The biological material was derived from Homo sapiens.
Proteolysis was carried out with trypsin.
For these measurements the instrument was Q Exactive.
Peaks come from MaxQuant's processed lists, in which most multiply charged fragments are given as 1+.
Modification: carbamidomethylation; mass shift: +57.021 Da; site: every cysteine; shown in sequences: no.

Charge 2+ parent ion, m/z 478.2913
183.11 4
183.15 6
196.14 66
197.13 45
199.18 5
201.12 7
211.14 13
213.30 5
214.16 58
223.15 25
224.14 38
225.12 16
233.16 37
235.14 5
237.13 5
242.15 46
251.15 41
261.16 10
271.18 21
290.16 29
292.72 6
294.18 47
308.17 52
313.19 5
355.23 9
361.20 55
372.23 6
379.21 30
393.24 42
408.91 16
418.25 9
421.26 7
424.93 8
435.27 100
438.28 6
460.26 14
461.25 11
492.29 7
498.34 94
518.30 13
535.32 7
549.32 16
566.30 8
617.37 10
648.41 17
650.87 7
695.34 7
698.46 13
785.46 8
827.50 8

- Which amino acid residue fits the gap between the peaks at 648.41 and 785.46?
  That is a gap of 137.05, so it matches histidine (H) (residue mass 137.06).

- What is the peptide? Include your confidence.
  AVHLQLFK
Estimated confidence: almost certain
Alternatives: none

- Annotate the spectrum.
  y2 294.18, y4 535.32, y5 648.41, y6 785.46, y6++ 393.24, b3 308.17, b4 421.26, b5 549.32, y4-NH3 518.30, b3-H2O 290.16, int(LQL) 355.23, int(HLQ) 379.21, int(HLQL) 492.29

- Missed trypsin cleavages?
  None.

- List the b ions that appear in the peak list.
  b3, b4 and b5.

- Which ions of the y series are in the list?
  y2, y4, y5 and y6.